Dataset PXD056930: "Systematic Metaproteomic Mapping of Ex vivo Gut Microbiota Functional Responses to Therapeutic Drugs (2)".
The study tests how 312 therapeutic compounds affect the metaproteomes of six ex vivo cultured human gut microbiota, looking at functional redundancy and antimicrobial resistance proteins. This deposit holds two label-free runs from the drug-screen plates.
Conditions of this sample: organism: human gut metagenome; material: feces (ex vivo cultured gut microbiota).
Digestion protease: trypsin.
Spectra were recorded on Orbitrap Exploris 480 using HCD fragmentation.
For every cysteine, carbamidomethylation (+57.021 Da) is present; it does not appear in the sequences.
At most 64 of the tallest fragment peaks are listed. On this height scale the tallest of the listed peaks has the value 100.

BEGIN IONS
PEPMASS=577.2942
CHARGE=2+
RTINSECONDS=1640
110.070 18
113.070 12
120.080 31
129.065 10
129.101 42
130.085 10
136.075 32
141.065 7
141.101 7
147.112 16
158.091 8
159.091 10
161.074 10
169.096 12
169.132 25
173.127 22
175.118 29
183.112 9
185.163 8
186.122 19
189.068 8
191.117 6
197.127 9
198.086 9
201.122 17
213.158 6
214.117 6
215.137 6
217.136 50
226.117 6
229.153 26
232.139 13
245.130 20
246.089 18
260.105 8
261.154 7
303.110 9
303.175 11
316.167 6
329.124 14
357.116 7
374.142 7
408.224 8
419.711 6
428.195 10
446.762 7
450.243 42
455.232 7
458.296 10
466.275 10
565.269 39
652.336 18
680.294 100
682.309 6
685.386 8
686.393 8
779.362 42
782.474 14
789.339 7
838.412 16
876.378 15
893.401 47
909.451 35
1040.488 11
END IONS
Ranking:
* IMAWADKYR: 99%
Mods: none
Formula: C53H80N14O13S
Calculated monoisotopic mass: 1152.5750 Da
Error: -1.0 ppm
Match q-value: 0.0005
Peak annotations: 136.075 [immonium Y], 158.091 [y1-NH3], 159.091 [immonium W], 175.118 [y1], 217.136 [a2], 245.130 [b2], 316.167 [b3], 419.711 [y6++], 455.232 [y7++], 466.275 [y3], 652.336 [y5], 838.412 [y6], 909.451 [y7], 1040.488 [y8]
Apparently also in the isolation window: AGMNVDDFAGR (2+), giving 129.065 [b2], 232.139 [y2], 260.105 [b3], 303.175 [y3], 450.243 [y4], 565.269 [y5], 680.294 [y6], 779.362 [y7], 893.401 [y8]